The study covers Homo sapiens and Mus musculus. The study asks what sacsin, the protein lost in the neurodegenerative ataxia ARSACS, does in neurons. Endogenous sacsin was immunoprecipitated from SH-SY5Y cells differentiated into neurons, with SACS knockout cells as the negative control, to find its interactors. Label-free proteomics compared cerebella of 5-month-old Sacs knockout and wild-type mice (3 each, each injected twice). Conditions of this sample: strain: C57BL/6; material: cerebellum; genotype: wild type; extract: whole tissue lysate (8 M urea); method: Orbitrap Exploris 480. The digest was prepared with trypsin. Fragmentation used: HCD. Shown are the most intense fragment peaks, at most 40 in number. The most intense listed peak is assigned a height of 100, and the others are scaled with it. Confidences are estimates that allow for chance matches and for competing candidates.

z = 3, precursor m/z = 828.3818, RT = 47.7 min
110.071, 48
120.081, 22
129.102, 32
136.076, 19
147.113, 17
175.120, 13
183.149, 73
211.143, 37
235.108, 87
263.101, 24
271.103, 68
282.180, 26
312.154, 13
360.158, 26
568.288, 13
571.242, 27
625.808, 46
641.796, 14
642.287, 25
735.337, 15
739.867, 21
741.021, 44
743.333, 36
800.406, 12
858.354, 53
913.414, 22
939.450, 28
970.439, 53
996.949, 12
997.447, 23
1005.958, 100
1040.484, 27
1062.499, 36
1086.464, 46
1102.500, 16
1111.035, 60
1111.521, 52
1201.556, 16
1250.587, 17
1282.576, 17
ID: DFPIANGDRQSPVDIDTATAQHD (confidence 99%)
PTMs: none
Formula: C104H159N31O40
Calculated monoisotopic mass: 2482.1361 Da
Mass error: -5.0 ppm
Share of listed intensity explained: 77%
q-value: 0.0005
Measured neutral mass: 2482.124 Da
Peptide ends: one end was not made by the enzyme
Order not fixed by the main ion series: D1-F2, G7-S11, P12-V13, D14-I15, T19-Q21, H22-D23
Fragment matches: imm. H at 110.07, imm. F at 120.08, PI-28 internal at 183.15, PI internal at 211.14, a2 at 235.11, b2 at 263.10, y2 at 271.10, PIA internal at 282.18, PVD internal at 312.15, b3 at 360.16, y5 at 571.24, y12^2+ at 641.80, y6 at 642.29, y21^3+ at 741.02, y7 at 743.33, y8 at 858.35, y17^2+ at 913.41, y18^2+ at 970.44, y19-18^2+ at 996.95, y19-17^2+ at 997.45, y19^2+ at 1005.96, y20^2+ at 1062.50, y10 at 1086.46, y21-17^2+ at 1102.50, y21^2+ at 1111.04, b11 at 1201.56, y12 at 1282.58